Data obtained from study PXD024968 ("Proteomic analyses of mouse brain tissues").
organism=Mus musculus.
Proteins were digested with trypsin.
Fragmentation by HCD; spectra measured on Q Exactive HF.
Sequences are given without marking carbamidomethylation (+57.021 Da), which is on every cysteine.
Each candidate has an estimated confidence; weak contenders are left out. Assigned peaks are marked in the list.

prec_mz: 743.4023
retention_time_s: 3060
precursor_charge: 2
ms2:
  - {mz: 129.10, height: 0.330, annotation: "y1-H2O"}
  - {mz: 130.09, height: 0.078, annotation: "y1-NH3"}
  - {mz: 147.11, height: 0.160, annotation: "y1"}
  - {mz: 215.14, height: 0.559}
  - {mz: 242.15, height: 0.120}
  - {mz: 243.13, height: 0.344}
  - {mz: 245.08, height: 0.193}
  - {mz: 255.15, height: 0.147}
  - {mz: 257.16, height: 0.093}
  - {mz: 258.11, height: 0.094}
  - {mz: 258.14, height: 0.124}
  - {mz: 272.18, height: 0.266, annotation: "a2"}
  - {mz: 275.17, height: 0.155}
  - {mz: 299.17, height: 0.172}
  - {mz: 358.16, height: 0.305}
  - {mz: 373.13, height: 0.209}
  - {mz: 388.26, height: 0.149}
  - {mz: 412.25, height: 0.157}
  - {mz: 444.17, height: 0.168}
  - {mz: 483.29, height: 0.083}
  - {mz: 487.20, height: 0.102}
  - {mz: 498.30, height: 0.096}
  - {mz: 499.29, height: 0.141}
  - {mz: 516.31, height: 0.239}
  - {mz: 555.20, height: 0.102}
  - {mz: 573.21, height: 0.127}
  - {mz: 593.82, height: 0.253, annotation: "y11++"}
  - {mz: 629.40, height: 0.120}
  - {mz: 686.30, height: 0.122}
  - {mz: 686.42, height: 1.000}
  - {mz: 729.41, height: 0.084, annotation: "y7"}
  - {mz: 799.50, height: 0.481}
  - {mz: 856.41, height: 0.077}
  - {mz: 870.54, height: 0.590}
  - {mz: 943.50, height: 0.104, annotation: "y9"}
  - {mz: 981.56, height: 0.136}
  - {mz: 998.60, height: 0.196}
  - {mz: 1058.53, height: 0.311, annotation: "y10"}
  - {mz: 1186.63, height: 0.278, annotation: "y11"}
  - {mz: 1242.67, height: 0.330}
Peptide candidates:
1) WLKDDVELVSGPK (prob. 90%)
Elemental formula: C68H108N16O21; Precursor mass error: +1.7 ppm; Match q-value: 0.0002; Neutral mass: 1484.790 Da; Order taken from the database: W1-L2, D5-V6, E7-P12
Probable second peptide in the scan: IEDEQAIGIQLQK, charge 2, m/z 742.90; its peaks: 243.13 b2, 275.17 y2, 358.16 b3, 487.20 b4, 516.31 y4, 629.40 y5, 686.30 b6, 686.42 y6, 799.50 y7, 870.54 y8, 998.60 y9, 1242.67 y11